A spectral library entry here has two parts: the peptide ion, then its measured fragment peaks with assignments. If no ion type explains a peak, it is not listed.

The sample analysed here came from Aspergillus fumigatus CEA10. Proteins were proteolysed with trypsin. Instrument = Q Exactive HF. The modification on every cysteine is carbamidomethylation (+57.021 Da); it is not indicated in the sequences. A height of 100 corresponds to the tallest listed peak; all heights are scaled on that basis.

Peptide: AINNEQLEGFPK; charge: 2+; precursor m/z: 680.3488
120.081	10	Imm-F
129.103	24	y1-H2O
130.087	4	y1-NH3
147.113	17	y1
157.134	100	a2
185.129	25	b2
201.098	4	int. NN-CO
226.156	17	y2-H2O
229.093	13	int. NN
240.097	4	int. EQ-H2O
244.165	85	y2
258.107	5	int. EQ
282.144	5	b3-NH3
299.172	7	b3
300.155	7	int. LEG
358.135	12	int. NNE
391.233	4	y3
428.212	4	int. QLEG
448.255	24	y4
559.294	6	y5-H2O
577.298	18	y5
690.380	21	y6
801.410	9	y7-NH3
818.438	11	y7
929.480	5	y8-H2O
947.488	10	y8
1061.515	9	y9
1175.559	12	y10
Confidence in the match: 0.99

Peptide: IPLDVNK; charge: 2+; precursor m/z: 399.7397
129.102	100	y1-H2O
130.087	49	y1-NH3
147.113	74	y1
183.149	88	a2
261.156	70	y2
326.171	90	int. PLD
360.224	36	y3
425.238	41	int. PLDV
475.251	46	y4
588.333	69	y5
685.388	79	y6
Confidence in the match: 0.99

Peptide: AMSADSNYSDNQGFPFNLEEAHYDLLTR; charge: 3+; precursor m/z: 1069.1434
120.081	39	Imm-F
131.081	13	int. SA-CO
136.075	25	Imm-Y
159.076	27	int. SA
175.090	73	a2
175.118	36	y1
185.056	8	int. DS-H2O
187.071	9	int. AD
200.139	8	int. NL-CO
202.082	13	int. SN
203.066	12	int. DS
203.085	50	b2
217.134	38	int. FP-CO
228.134	11	int. NL
243.109	20	int. NQ
245.128	23	int. FP
259.141	8	y2-NH3
262.118	9	a3
272.106	41	b3-H2O
274.103	38	int. SAD
276.166	23	y2
290.117	34	b3
299.098	10	int. DSN-H2O
300.131	17	int. NQG
317.110	14	int. DSN
343.141	15	b4-H2O
359.172	70	int. PFN
389.248	25	y3
405.145	9	int. MSAD
458.164	15	b5-H2O
472.256	18	int. PFNL
476.182	11	b5
480.174	18	int. DSNY
502.334	100	y4
601.298	8	int. PFNLE
617.363	36	y5
780.426	56	y6
840.318	12	b8
859.432	33	y14(2+)
917.482	60	y7
988.523	50	y8
1117.561	47	y9
1246.603	52	y10
1359.698	25	y11
1473.747	30	y12
1700.842	9	y14-NH3
1717.857	94	y14
1921.952	10	y16
Confidence in the match: 0.99